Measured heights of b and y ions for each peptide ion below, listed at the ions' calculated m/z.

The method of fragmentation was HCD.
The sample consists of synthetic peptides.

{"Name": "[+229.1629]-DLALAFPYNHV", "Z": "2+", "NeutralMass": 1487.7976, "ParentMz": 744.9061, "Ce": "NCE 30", "mz": [255.145,345.197,369.188,458.281,529.318,532.251,629.304,642.402,686.367,713.440,776.373,847.410,860.508,957.561,960.494,1120.624,1144.615,1234.667], "ab": [83,14,29,12,28,3,48,40,44,98,8,3,100,3,2,10,1,21], "assignment": ["y2","b1","y3","b2","b3","y4","y5","b4","b10(2+)","b5","y6","y7","b6","b7","y8","b8","y10","b9"]}

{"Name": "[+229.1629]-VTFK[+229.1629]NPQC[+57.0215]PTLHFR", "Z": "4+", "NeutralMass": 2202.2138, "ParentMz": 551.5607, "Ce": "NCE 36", "mz": [175.119,230.127,286.669,322.187,329.239,385.719,430.286,459.246,465.734,467.810,524.831,572.330,573.358,577.355,578.290,637.387,673.378,717.402,770.431,816.453,930.461,1058.520], "ab": [8,2,1,5,5,6,9,11,1,45,100,10,6,2,1,23,11,5,51,1,19,1], "assignment": ["y1","y3(2+)","y4(2+)","y2","b1","y6(2+)","b2","y3","y7(2+)","b4(2+)","b5(2+)","y4","b6(2+)","b3","y9(2+)","b7(2+)","y5","b8(2+)","y6","b10(2+)","y7","y8"]}

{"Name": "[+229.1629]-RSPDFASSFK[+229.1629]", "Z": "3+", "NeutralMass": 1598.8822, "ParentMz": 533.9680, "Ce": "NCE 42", "mz": [193.639,237.155,262.176,343.195,376.276,386.271,416.729,452.248,473.303,495.764,523.344,539.280,570.356,610.376,685.383,697.408,768.445,832.451,903.489,915.514,1127.593], "ab": [7,5,1,100,33,4,10,8,1,5,20,3,1,15,11,19,7,3,2,6,1], "assignment": ["b1(2+)","b2(2+)","y2(2+)","b4(2+)","y1","b1","b5(2+)","b6(2+)","b2","b7(2+)","y2","b8(2+)","b3","y3","b4","y4","y5","b5","b6","y6","y8"]}

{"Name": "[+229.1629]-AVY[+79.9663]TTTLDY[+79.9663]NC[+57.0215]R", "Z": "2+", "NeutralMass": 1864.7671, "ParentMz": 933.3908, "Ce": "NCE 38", "mz": [175.119,301.207,335.150,400.276,449.193,643.305,692.222,744.353,807.249,845.401,920.333,946.448,1021.381,1122.429,1174.559,1223.476,1691.663], "ab": [88,100,21,63,12,32,77,12,14,12,14,6,11,9,27,11,5], "assignment": ["y1","b1","y2","b2","y3","b3","y4","b4","y5","b5","y6","b6","y7","y8","b8","y9","b11"]}